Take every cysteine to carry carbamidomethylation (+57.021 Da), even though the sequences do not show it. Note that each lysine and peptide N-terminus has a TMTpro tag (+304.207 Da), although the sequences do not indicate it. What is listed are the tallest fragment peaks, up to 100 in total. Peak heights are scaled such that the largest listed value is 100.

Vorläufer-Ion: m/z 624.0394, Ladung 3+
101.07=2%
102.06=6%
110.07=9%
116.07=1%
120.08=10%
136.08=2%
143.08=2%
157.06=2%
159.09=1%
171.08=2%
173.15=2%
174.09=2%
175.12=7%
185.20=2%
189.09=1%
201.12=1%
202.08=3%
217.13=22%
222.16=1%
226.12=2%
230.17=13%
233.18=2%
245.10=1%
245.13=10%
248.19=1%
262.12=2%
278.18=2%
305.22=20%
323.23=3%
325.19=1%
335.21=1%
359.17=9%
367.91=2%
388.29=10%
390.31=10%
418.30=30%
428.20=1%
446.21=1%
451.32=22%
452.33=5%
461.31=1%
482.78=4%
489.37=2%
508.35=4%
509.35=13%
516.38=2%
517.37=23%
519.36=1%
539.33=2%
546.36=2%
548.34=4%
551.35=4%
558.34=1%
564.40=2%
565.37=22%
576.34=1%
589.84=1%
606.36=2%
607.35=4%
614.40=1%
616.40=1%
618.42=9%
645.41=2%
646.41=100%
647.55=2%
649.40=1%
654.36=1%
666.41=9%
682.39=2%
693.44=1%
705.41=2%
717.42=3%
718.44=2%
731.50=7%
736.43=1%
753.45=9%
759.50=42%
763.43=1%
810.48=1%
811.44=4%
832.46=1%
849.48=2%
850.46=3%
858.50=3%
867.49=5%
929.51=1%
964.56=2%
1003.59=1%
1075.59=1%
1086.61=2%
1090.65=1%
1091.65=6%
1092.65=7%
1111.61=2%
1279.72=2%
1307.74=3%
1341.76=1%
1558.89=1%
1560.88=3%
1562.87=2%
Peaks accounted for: {"Imm-E": 102.06, "Imm-F": 120.08, "internal ST-H2O": 171.08, "internal NS-CO": 174.09, "internal ST": 189.09, "internal NS": 202.08, "internal PF-CO": 217.13, "internal PF": 245.13, "internal FN": 262.12, "cleaved tag": 305.22, "internal PFN": 359.17, "a1": 390.31, "b1": 418.30, "internal PFNS": 446.21, "y1": 451.32, "a2": 489.37, "b2": 517.37, "y2-NH3": 548.34, "y2": 565.37, "a3": 618.42, "b3": 646.41, "y3": 666.41, "a4": 731.50, "y4-NH3": 736.43, "y4": 753.45, "b4": 759.50, "y5-H2O": 849.48, "y5-NH3": 850.46, "y5": 867.49, "y7": 1111.61}
Candidates:
1. IVEIPFNSTNK (almost certain, 99%)
Chemical formula: C73[13C]14H142N16[15N]4O24
Precursor error: +5.7 ppm
Intensity explained: 68%
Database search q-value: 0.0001
From protein: Sodium/potassium-transporting ATPase subunit alpha-1 (Atp1a1, Q8VDN2)
Residues: 477-487
Neutral mass: 1869.096 Da

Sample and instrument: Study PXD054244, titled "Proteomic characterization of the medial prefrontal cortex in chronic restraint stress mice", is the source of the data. Sampled organism(s): Mus musculus. Protease for the digest: trypsin. Instrument: Orbitrap Fusion Lumos.